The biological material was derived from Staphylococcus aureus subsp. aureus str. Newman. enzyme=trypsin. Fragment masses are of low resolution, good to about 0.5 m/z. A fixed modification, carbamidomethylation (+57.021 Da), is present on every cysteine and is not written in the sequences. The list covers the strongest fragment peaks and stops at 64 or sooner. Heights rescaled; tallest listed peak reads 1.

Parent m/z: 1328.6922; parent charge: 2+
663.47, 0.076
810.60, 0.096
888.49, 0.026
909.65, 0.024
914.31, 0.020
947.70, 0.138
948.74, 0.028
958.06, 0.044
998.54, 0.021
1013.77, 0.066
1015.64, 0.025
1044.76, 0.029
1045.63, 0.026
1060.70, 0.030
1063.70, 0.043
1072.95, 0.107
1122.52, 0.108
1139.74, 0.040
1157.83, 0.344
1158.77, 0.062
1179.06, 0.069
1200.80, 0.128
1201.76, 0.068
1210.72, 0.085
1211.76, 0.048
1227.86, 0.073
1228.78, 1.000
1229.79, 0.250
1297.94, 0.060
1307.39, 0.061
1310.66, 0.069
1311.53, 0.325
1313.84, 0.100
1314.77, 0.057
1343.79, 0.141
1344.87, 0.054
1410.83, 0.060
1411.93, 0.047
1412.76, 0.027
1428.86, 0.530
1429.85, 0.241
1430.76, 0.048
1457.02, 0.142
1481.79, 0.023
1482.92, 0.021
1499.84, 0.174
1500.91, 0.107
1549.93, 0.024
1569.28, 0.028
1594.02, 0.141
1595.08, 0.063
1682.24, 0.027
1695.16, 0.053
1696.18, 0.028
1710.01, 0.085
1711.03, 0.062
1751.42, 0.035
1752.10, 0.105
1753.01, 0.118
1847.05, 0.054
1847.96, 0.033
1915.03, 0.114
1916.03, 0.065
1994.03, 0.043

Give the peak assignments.
663.47 = y5, 810.60 = y6, 888.49 = b7-17, 947.70 = y7, 948.74 = y7+i, 958.06 = y16(2+), 1060.70 = y8, 1063.70 = b9, 1072.95 = y18(2+), 1122.52 = y19(2+), 1139.74 = y9-18, 1157.83 = y9, 1158.77 = y9+i, 1200.80 = b10, 1201.76 = b10+i, 1228.78 = y10, 1229.79 = y10+i, 1313.84 = b11, 1314.77 = b11+i, 1343.79 = y11, 1344.87 = y11+i, 1410.83 = b12-18, 1428.86 = b12, 1429.85 = b12+i, 1457.02 = y12, 1481.79 = b13-18, 1499.84 = b13, 1500.91 = b13+i, 1594.02 = y13, 1595.08 = y13+i, 1695.16 = y14, 1696.18 = y14+i, 1710.01 = b15, 1711.03 = b15+i, 1752.10 = y15, 1753.01 = y15+i, 1847.05 = b16, 1847.96 = b16+i, 1915.03 = y16, 1916.03 = y16+i, 1994.03 = b17

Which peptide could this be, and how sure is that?
WNIVTQYGTHIDAPIHFVENK(+8)R(+10)
Match confidence: 99%

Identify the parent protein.
Uncharacterized protein (NWMN_0347, A0A0H3K6W6), residues 56 to 77.

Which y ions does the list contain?
y5, y6, y7, y8, y9, y10, y11, y12, y13, y14, y15, y16, y18 and y19.